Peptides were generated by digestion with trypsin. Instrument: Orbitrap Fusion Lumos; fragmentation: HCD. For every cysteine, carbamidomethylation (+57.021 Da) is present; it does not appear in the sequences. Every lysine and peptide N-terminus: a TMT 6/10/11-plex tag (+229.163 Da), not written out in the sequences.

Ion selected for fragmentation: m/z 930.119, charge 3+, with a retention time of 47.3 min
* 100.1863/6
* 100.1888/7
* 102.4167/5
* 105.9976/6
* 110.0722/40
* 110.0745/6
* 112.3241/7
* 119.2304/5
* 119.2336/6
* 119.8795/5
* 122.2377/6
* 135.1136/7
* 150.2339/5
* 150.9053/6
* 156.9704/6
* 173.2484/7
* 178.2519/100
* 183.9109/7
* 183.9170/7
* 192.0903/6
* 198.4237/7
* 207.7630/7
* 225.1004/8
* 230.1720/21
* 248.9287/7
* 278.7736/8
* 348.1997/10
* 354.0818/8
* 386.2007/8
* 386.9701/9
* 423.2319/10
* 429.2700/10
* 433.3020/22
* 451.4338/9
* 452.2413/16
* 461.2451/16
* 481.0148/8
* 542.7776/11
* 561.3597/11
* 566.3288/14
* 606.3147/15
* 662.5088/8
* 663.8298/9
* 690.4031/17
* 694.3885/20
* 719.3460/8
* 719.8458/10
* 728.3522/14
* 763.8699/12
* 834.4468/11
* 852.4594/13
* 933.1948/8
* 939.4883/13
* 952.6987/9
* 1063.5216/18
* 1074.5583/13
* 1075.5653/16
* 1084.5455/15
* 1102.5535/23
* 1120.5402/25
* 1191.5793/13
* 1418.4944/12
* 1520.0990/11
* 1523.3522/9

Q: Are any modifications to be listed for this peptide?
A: The answer is no.

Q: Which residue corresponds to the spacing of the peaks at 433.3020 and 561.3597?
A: Gap 128.0577: glutamine (Q), residue mass 128.0586.

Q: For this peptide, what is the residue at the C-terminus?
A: Lysine, written K.

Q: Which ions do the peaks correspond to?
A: {"110.07": "H immonium", "225.10": "internal-HS", "230.17": "cleaved tag", "429.27": "b2", "433.30": "y2", "461.25": "b7-18^2+", "542.78": "b8-18^2+", "561.36": "y3", "566.33": "b3", "663.83": "b10^2+", "690.40": "y4", "694.39": "b4", "719.35": "b11-18^2+", "719.85": "b11-18^2+ iso1", "728.35": "b11^2+", "763.87": "b12^2+", "834.45": "b6-18", "852.46": "b6", "939.49": "b7", "1063.52": "y7", "1074.56": "a8", "1075.57": "a8 iso1", "1084.55": "b8-18", "1102.55": "b8", "1120.54": "y8", "1191.58": "y9"}

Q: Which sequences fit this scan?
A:
#1 AQHQASSYHSEAAAGEEDEQGK	99%

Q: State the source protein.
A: Superfamily I DNA/RNA helicase (Dhaf_0634, B8FV53), residues 866 to 887.

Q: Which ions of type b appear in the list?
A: b2, b3, b4, b6, b7, b8, b10, b11 and b12.

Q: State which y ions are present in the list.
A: y2, y3, y4, y7, y8 and y9.

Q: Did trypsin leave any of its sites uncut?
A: None were missed.